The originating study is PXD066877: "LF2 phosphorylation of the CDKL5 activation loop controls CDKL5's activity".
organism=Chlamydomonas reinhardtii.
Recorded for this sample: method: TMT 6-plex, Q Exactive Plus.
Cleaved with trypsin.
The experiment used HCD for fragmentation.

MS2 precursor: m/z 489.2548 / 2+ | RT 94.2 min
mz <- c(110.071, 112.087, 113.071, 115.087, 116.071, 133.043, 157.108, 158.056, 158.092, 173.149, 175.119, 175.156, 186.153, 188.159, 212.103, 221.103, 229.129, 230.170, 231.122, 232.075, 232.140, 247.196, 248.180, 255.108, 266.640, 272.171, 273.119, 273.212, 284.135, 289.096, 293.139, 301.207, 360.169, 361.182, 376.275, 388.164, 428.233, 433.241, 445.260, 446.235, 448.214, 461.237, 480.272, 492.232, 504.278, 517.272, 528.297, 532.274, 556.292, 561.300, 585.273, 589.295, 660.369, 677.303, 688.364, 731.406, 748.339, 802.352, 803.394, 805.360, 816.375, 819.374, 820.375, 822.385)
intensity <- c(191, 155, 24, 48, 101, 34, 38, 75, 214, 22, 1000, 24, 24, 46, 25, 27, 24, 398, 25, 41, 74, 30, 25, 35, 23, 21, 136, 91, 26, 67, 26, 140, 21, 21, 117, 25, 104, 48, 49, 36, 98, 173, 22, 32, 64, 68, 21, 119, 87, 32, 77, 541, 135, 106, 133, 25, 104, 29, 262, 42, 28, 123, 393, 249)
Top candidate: (tmt)-AC(cam)AGVDR
Certainty: very strong, 99%
Could also be: none
Modified residues: a TMT 6/10/11-plex tag on the N-terminus and carbamidomethylation on C2
Error: -1.3 ppm
Matched intensity: 61%
Cleavages seen: 6 of 6
Protein: EF-hand domain-containing protein (CHLRE_16g652400v5, A0A2K3CSY2)
Protein's organism: Chlamydomonas reinhardtii
Precursor neutral mass: 976.495 Da
Peak identities: {"175.119": "y1", "446.235": "y4", "517.272": "y5", "677.303": "y6", "301.207": "b1", "461.237": "b2", "532.274": "b3", "589.295": "b4", "688.364": "b5", "803.394": "b6", "157.108": "y1-H2O", "158.092": "y1-NH3", "273.119": "y2-NH3", "273.212": "a1", "433.241": "a2", "504.278": "a3", "561.300": "a4", "660.369": "a5", "232.075": "C(cam)A internal", "289.096": "C(cam)AG internal", "388.164": "C(cam)AGV internal", "112.087": "R-NH3 immonium", "133.043": "C(cam) immonium", "230.170": "whole tag"}